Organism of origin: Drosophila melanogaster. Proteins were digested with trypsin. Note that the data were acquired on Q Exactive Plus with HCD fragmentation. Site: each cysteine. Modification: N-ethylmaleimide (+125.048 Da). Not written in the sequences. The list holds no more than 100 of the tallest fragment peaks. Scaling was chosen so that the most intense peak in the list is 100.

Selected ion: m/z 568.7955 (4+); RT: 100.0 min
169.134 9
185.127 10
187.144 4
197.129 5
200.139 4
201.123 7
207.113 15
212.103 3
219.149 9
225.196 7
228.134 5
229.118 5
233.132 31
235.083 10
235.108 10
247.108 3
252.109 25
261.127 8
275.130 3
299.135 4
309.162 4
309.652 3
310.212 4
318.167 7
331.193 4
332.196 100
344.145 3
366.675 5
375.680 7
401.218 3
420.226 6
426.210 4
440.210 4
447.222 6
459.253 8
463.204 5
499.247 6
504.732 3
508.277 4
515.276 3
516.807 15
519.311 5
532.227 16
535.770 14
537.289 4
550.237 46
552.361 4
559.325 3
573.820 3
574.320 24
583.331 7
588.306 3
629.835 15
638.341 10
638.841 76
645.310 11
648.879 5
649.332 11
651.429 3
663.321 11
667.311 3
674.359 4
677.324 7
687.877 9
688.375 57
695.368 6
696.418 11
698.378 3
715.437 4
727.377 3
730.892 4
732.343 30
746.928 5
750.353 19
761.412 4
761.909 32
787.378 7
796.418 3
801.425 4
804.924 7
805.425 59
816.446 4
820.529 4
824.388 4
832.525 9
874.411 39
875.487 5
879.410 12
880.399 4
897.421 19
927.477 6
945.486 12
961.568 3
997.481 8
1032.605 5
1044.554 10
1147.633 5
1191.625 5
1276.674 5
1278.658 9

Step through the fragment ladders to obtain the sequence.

Precursor m/z 568.7955, charge 4+, neutral mass 2271.153 Da.

Here is the y series, read from the C-terminus and starting from water plus a proton (19.018):
y1 185.127: +166.109 = R(+10.01)
y2 332.196: +147.069 = F
y3 447.222: +115.026 = D
y4 583.331: +136.109 = K(+8.01)
y5 696.418: +113.087 = L/I
y6 832.525: +136.107 = K(+8.01)
y7 961.568: +129.043 = E
y8 1032.605: +71.037 = A
y9 1147.633: +115.028 = D
y10 1276.674: +129.041 = E
MH+ minus the last y ion: 995.49 = a gap that this step does not resolve

With a proton (1.007) as the starting point, the b ladder from the N-terminus reads:
b2 252.109: +251.102 = a gap that could be H + N
b4 463.204: +211.095 = a gap that could be N + P
b5 550.237: +87.033 = S
b6 663.321: +113.084 = L/I
b7 750.353: +87.032 = S
b8 897.421: +147.068 = F

Given the precursor mass, the b ion at 897.421 and the y ion at 1276.674 break bonds that are 99.07 apart: V

What the steps support is <251.102><211.095>SLSFVEDAEK(+8.01)LK(+8.01)DFR(+10.01); they leave the rest open. Any L could be I.

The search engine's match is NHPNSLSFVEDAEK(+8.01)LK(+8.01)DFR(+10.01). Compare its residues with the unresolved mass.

251.102 Da is NH, whose residues add up to 251.102.
211.095 Da is PN, whose residues add up to 211.096.
Peptide mass: 2271.149 Da (calculated).

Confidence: 99%
Peak identities: y1 at 185.127, int SL at 201.123, int SF-CO at 207.113, int PN at 212.103, int VE at 229.118, b2-NH3 at 235.083, int SF at 235.108, b2 at 252.109, int PNS at 299.135, y2 at 332.196, int VED at 344.145, b7-H2O(2+) at 366.675, b7(2+) at 375.680, b8-H2O(2+) at 440.210, y3 at 447.222, y11(3+) at 459.253, b4 at 463.204, y12(3+) at 508.277, y8(2+) at 516.807, b5-H2O at 532.227, y13(3+) at 537.289, b5 at 550.237, y9(2+) at 574.320, y4 at 583.331, y10-H2O(2+) at 629.835, y10(2+) at 638.841, b6-H2O at 645.310, b6 at 663.321, y17(3+) at 674.359, y11(2+) at 688.375, y5 at 696.418, b7-H2O at 732.343, b7 at 750.353, y12(2+) at 761.909, y13-H2O(2+) at 796.418, y13(2+) at 805.425, y6 at 832.525, b8-H2O at 879.410, b8-NH3 at 880.399, b8 at 897.421, y7 at 961.568, y8 at 1032.605, y9 at 1147.633, y10 at 1276.674